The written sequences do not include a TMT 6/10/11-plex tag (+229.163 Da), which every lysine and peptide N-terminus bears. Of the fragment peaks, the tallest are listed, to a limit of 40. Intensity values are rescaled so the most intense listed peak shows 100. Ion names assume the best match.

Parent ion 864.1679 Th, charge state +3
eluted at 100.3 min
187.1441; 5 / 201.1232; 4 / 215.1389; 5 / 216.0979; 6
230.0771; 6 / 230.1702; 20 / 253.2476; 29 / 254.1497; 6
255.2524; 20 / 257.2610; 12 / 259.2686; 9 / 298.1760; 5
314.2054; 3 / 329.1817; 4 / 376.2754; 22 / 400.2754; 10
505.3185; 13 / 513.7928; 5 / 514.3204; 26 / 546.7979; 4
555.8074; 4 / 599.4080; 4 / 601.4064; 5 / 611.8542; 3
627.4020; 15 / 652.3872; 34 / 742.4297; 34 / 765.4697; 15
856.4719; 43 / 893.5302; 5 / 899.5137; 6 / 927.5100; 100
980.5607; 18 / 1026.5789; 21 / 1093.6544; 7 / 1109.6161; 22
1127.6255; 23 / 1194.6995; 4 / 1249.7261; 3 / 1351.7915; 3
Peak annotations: 187.1441 int. TL-CO; 201.1232 int. VT; 215.1389 int. TL; 216.0979 int. SQ; 230.0771 int. DN; 230.1702 intact tag; 314.2054 int. VTL; 329.1817 int. ISQ; 376.2754 y1+; 400.2754 b2+; 505.3185 y2+; 514.3204 b3+; 599.4080 a4+; 627.4020 b4+; 652.3872 y3+; 742.4297 b5+; 765.4697 y4+; 856.4719 b6+; 893.5302 y5+; 899.5137 a7+; 927.5100 b7+; 980.5607 y6+; 1026.5789 b8+; 1093.6544 y7+; 1109.6161 b9-H2O+; 1127.6255 b9+; 1249.7261 y9+
Peptide call: AVNIDNAVTLTGVISQIFEK (very strong, 99%)
Elemental formula: C111[13C]8H198N26[15N]2O35; Calculated monoisotopic mass: 2589.4783 Da; Explained intensity: 81%; Bonds covered: 16 of 19; Observed mass: 2589.482 Da; Order not fixed by the main ion series: A1-V2, L10-T11, G12-V13

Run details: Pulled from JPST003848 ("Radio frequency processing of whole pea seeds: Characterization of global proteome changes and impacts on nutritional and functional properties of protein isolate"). Source species: Lathyrus oleraceus subsp. oleraceus. The sample: material: seed protein isolate. Cleaved with trypsin. Instrument | Q Exactive.